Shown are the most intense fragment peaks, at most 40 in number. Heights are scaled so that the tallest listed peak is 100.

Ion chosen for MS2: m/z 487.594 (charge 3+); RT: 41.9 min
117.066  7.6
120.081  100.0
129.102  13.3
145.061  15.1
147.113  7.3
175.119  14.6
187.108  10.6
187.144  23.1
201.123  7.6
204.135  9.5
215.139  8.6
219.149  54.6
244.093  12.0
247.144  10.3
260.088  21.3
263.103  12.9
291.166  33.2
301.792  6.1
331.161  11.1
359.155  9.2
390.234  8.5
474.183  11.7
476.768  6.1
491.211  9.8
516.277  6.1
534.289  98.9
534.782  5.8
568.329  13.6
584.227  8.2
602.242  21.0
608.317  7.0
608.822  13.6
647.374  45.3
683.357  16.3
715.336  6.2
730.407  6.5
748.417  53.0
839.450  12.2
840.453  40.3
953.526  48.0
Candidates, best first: {"FVFDLGVDQHKR": "99%"}
PTMs: none; Monoisotopic mass: 1459.7572 Da; Explained intensity: 40%; Bond coverage: 7 of 11; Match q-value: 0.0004; From protein: Amidohydrolase-related domain-containing protein (SMACR_03114, A0A8S9A0P8); Neutral mass: 1459.760 Da
Peak assignments:
mz,ion
175.12,y1
568.33,y4
683.36,y5
839.45,y7
476.77,y8++
534.29,y9++
247.14,b2
219.15,a2
120.08,imm. F
Further peaks fit a co-eluting peptide: SGDVDQITIGSVSGK, 3+, precursor 488.25. Ions: b2 145.06, y1 147.11, y2 204.14, b3 260.09, y3 291.17, b4 359.16, y4 390.23, b5 474.18, b6 602.24, y7 647.37, y8 748.42

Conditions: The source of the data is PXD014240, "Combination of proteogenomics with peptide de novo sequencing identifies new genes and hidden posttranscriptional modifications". This one is from Sordaria macrospora. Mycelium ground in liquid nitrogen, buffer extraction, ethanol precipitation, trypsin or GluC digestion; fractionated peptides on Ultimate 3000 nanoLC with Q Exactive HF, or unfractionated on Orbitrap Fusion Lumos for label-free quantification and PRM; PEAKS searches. Experimental condition: strain: R19027 (wild type); genotype: wild type; genome: PRJNA391581; material: mycelium; time: 7 days; medium: BMM liquid medium; method: trypsin digestion, pH 8. Digest: trypsin.